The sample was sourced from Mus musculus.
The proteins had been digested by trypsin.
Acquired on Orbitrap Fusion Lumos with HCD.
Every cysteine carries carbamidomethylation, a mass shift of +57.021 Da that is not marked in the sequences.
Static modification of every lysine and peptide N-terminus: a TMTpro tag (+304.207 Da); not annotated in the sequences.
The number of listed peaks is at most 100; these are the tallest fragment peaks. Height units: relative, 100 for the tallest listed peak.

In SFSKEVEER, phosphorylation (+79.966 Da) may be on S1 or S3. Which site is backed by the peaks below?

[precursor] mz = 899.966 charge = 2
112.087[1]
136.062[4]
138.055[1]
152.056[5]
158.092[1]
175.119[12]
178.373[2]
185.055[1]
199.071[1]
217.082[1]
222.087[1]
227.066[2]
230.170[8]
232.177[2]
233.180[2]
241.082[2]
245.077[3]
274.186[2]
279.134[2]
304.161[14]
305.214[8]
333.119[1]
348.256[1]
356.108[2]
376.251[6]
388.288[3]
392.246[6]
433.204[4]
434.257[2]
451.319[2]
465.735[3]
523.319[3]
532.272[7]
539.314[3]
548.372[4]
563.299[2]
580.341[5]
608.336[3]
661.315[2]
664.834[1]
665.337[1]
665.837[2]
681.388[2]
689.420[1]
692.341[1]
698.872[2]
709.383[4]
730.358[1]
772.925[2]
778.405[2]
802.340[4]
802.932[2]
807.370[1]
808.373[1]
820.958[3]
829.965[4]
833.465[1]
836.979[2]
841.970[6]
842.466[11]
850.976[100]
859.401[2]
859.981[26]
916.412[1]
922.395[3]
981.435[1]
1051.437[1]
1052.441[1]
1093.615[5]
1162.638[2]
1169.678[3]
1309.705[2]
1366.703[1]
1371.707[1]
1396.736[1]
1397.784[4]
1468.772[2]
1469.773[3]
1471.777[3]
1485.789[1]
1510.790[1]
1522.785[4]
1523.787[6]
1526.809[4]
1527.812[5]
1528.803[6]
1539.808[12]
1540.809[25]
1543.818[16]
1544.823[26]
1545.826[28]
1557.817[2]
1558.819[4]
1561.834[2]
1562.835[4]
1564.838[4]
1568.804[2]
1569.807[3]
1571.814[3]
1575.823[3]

b1 at 392.246 and b2 at 539.314 will fit S3 but will not fit S1. Site = S3; peptide = SFS(ph)KEVEER.

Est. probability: 99%
Marked peaks:
| m/z | ion |
|---|---|
| 175.119 | y1 |
| 304.161 | y2 |
| 433.204 | y3 |
| 532.272 | y4 |
| 661.315 | y5 |
| 1093.615 | y6 |
| 392.246 | b1 |
| 539.314 | b2 |
| 158.092 | y1-17 |
| 1162.638 | y7-98 |
| 1309.705 | y8-98 |
| 608.336 | b3-98 |
| 1169.678 | b5-98 |
| 1397.784 | b7-98 |
| 850.976 | precursor-98^2+ |
| 112.087 | Imm-R-17 |
| 305.214 | tag ion |